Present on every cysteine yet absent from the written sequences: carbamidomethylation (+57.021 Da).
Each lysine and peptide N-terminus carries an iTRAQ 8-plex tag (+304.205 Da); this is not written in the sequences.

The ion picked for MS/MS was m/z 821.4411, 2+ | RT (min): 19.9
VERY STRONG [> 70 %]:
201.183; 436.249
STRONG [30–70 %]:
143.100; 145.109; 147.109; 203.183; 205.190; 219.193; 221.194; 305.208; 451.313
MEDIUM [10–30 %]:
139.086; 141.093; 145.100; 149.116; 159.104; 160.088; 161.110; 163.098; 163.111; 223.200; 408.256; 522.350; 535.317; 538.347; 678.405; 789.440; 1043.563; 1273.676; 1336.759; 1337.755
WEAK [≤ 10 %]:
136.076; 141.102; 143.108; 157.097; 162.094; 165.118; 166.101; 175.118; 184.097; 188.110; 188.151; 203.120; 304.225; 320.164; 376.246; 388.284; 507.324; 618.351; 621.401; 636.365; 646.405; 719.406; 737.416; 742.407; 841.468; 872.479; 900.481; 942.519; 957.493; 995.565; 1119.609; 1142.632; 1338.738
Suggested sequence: MVTTYGM(+15.99)SK 0.99
Modifications: oxidation on M7; Formula: C57[13C]14H120N16[15N]2O21S2; Monoisotopic mass: 1640.8727 Da; Intensity explained: 30%; Backbone bonds with an ion: 8 of 8; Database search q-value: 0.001; Protein: ATP-dependent zinc metalloprotease FtsH (ftsH, B0JL29); Location: 521-529; Species: Microcystis aeruginosa; Residues whose order the peaks leave open: none
Peak annotations:
436.25: b1
451.31: y1
305.21: tag ion
535.32: b2
789.44: precursor-CH4SO^2
678.41: y4-CH4SO
408.26: a1
538.35: y2
1043.56: y7-CH4SO
1142.63: y8-CH4SO
507.32: a2
737.42: b4
636.37: b3
719.41: b4-H2O
957.49: b6
841.47: y5-CH4SO
900.48: b5
618.35: b3-H2O
136.08: Y immonium
942.52: y6-CH4SO
872.48: a5
742.41: y4

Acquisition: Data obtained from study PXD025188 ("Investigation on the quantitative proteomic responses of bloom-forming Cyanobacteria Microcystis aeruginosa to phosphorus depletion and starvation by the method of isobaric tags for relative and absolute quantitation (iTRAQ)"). Sample: Microcystis aeruginosa. Experimental condition: strain: FACHB-905; material: cells; medium: BG-11 with varied phosphorus; time: 7 days; mixed conditions: phosphorus 5.4 mg/L (2 replicates), 0.054 mg/L (3 replicates), 0 mg/L (3 replicates); fraction: SCX fraction 6. Digestion protease: trypsin. MS2 spectra: HCD, acquired on Q Exactive HF.